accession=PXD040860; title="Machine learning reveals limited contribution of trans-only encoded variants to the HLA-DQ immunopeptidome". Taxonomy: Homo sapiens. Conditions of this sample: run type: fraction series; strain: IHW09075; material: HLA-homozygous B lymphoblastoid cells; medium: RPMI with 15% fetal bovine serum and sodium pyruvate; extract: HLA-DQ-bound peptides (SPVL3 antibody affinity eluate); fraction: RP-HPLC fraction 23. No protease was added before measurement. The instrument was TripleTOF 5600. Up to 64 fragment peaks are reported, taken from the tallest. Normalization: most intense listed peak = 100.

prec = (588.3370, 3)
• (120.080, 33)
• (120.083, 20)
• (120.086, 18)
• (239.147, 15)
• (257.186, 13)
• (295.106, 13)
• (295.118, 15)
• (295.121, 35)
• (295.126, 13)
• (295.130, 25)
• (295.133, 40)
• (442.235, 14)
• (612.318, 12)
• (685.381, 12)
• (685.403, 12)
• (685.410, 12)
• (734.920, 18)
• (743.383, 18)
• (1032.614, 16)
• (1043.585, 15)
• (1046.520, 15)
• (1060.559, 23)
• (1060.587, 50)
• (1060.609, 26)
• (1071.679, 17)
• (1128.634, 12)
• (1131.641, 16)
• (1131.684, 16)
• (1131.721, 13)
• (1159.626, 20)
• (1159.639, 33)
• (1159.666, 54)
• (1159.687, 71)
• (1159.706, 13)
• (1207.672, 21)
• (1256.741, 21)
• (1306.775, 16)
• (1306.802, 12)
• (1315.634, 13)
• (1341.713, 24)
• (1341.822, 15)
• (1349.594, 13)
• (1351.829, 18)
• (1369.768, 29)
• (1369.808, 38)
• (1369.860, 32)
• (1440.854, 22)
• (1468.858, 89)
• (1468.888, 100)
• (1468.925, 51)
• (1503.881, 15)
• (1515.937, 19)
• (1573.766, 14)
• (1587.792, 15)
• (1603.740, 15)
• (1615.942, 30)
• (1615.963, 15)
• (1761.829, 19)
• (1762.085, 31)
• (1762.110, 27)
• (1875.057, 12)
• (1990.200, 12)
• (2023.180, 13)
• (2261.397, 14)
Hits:
- KGRIFVGSSQVPIVFE: 0.90
PTMs: none; Formula: C82H131N21O22; Calculated mass: 1761.9778 Da; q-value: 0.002; Stretches of unproven order: K1-Q10
Ion assignments: [(295.130, "y2"), (1060.587, "b10"), (1159.666, "b11"), (1256.741, "b12"), (1369.808, "b13"), (685.403, "b13++"), (1468.858, "b14"), (734.920, "b14++"), (1615.942, "b15"), (685.381, "y6-H2O"), (1043.585, "b10-NH3"), (1351.829, "b13-H2O"), (1341.822, "a13"), (120.080, "F immonium")]